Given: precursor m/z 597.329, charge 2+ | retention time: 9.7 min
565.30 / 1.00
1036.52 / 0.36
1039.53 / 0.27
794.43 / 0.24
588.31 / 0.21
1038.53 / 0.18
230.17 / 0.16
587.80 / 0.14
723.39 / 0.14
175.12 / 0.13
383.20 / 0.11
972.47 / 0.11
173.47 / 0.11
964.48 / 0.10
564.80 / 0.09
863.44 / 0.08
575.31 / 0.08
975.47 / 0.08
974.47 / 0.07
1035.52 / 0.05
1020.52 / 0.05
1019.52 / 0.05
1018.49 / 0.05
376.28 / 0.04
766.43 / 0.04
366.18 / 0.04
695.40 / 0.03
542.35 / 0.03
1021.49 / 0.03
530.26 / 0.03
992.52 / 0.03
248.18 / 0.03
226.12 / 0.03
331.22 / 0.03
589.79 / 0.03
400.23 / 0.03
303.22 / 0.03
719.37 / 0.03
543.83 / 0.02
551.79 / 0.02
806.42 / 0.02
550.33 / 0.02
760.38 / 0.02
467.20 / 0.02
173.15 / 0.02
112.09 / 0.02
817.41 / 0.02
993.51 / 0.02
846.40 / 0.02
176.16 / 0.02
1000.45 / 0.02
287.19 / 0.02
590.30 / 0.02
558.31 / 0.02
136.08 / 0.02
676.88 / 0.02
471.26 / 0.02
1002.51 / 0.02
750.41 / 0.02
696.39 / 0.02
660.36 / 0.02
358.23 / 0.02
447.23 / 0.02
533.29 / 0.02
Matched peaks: 112.09 is immonium R-NH3, 175.12 is y1+, 230.17 is whole tag, 303.22 is a1+, 331.22 is b1+, 383.20 is y3-NH3+, 400.23 is y3+, 558.31 is b4-H2O+, 695.40 is a5+, 723.39 is b5+, 766.43 is a6+, 794.43 is b6+, 806.42 is y7+, 863.44 is y8+, 1002.51 is b8-NH3+
Interpretation: (tmt)-TGSTFAPQR (firm, 98%)
Elemental formula: C49[13C]4H85N14[15N]O16
Calculated monoisotopic mass: 1192.6403 Da
Cleavages seen: 5 of 8
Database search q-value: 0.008
From protein: ABC transporter domain-containing protein (CHLRE_07g335400v5, A8JCJ9)
Organism: Chlamydomonas reinhardtii
Residues the ladder does not order: S3-F5, P7-Q8

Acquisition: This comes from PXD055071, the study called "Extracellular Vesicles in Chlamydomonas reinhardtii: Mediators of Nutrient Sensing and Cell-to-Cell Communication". The sample under study is from Chlamydomonas reinhardtii. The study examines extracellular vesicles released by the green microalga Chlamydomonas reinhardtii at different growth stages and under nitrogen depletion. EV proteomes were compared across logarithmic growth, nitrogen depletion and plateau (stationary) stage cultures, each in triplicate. The sample: material: extracellular vesicles from culture medium. Protein cleavage by trypsin. How were the spectra acquired? On Orbitrap Fusion, using HCD.